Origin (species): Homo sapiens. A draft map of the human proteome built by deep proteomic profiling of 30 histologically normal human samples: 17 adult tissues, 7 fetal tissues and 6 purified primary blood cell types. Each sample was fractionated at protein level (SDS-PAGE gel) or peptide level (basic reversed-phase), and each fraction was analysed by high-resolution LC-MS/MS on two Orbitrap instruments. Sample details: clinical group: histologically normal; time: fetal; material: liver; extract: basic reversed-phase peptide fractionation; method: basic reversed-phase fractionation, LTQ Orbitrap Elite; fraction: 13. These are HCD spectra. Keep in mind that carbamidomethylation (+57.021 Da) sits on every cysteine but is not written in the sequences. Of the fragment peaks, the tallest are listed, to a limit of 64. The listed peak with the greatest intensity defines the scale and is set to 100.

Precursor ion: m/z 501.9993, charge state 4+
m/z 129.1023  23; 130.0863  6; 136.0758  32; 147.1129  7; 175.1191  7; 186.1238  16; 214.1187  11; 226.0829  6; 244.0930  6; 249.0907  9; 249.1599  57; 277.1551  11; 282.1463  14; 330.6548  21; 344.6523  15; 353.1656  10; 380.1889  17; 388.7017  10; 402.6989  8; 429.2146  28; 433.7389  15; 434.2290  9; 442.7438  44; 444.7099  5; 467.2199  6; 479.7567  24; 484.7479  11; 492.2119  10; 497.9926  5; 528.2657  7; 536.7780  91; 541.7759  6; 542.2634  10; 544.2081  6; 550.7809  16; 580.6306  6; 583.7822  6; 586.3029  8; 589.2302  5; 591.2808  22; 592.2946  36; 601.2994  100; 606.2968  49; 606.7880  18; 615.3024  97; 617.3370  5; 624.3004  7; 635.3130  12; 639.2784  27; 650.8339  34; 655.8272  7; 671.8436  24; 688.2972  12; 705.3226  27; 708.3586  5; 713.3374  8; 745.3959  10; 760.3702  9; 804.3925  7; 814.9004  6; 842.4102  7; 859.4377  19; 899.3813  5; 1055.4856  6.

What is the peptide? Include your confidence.
#1 TM(ox)KDVNVENVNQQRGEK [99%]

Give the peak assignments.
147.1129 y_1
617.3370 y_5
745.3959 y_6
859.4377 y_7
479.7567 y_8^2
536.7780 y_9^2
601.2994 y_10^2
650.8339 y_11^2
434.2290 y_11^3
814.9004 y_14^2
586.3029 y_15^3
635.3130 y_16^3
249.0907 b_2
492.2119 b_4
591.2808 b_5
705.3226 b_6
353.1656 b_6^2
804.3925 b_7
402.6989 b_7^2
467.2199 b_8^2
129.1023 y_1-18
130.0863 y_1-17
842.4102 y_7-17
528.2657 y_9-17^2
592.2946 y_10-18^2
688.2972 b_6-17
344.6523 b_6-17^2
186.1238 int VN-28
214.1187 int VN
226.0829 int EN-18
244.0930 int EN